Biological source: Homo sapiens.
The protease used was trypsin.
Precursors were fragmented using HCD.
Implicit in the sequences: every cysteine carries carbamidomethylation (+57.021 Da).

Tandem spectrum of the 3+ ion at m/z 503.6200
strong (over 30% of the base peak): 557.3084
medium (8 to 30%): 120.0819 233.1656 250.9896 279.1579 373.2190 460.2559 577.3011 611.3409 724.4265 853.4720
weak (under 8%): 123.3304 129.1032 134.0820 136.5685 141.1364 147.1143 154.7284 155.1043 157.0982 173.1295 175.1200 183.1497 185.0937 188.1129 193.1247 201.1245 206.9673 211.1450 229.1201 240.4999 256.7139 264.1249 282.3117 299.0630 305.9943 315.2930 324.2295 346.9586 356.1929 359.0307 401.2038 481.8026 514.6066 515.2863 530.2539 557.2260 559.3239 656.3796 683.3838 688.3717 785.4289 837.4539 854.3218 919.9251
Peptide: PLITADLEVPSPTR (very high, 99%)
Monoisotopic mass: 1507.8246 Da | Mass error: +9.0 ppm | Backbone bonds with an ion: 9 of 13 | Source protein: Protein STPG3 (STPG3, Q8N7X2) | Order not shown by the fragments: P1-L2, T4-D6, P12-T13
Peak assignments: 175.1200: y1 +R, 373.2190: y3 +PT, 460.2559: y4 +S, 557.3084: y5 +P, 279.1579: y5++, 656.3796: y6 +V, 785.4289: y7 +E, 211.1450: b2 +PL, 324.2295: b3 +I, 611.3409: b6 +TAD, 724.4265: b7 +L, 853.4720: b8 +E, 356.1929: y3-NH3, 183.1497: a2, 157.0982: PS-CO internal, 185.0937: PS internal, 201.1245: DL-CO internal, 229.1201: DL internal, 401.2038: ITAD internal